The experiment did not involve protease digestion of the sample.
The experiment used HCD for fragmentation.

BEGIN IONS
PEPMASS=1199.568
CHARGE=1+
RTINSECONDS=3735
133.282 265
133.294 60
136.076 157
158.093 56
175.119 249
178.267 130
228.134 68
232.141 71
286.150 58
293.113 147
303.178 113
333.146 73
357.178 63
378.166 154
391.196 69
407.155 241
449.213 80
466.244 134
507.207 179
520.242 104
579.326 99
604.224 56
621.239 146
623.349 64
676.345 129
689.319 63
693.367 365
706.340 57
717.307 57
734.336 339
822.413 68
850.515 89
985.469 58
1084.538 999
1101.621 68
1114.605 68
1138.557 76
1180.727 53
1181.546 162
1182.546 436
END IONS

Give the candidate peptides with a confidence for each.
DVYENLYAGR (prob. 0.99)

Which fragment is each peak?
136.076	Y immonium
175.119	y1
228.134	internal NL
232.141	y2
293.113	internal YE
303.178	y3
357.178	internal ENL
378.166	b3
391.196	internal NLY
407.155	internal YEN
466.244	y4
507.207	b4
520.242	internal YENL
579.326	y5
604.224	b5-NH3
676.345	y6-NH3
693.367	y6
706.340	a6
717.307	b6-NH3
734.336	b6
822.413	y7
985.469	y8
1084.538	y9
1181.546	p-H2O
1182.546	p-NH3